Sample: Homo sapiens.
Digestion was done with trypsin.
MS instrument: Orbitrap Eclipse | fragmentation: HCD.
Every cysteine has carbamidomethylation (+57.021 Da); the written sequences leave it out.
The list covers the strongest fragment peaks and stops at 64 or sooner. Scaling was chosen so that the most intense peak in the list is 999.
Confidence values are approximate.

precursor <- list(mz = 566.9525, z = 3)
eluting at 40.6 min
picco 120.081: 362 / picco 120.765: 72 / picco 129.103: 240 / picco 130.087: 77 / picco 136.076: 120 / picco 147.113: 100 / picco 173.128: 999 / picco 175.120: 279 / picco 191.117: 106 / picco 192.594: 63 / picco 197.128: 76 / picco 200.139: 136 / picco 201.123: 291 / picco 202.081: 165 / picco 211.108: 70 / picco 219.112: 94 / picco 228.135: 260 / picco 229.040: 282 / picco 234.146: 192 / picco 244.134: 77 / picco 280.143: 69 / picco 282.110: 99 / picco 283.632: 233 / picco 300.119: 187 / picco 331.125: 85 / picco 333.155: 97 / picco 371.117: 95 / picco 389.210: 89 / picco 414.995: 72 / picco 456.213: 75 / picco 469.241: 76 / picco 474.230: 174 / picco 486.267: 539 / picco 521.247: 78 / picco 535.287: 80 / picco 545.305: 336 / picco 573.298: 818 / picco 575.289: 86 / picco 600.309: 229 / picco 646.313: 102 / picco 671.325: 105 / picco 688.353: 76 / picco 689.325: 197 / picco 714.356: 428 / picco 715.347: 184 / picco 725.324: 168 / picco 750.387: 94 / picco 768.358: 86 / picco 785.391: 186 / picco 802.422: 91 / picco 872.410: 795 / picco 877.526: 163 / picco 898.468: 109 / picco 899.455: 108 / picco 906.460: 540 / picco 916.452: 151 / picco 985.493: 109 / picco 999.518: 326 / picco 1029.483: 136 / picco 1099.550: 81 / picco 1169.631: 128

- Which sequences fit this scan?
  RTESVPSDINNPVDR
Estimated probability: 99%

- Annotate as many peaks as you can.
  m/z 175.120: y1
m/z 389.210: y3
m/z 486.267: y4
m/z 600.309: y5
m/z 714.356: y6
m/z 1029.483: y9
m/z 474.230: b4
m/z 573.298: b5
m/z 872.410: b8
m/z 985.493: b9
m/z 1099.550: b10
m/z 469.241: y4-NH3
m/z 456.213: b4-H2O
m/z 545.305: a5
m/z 282.110: int PSD-H2O
m/z 300.119: int PSD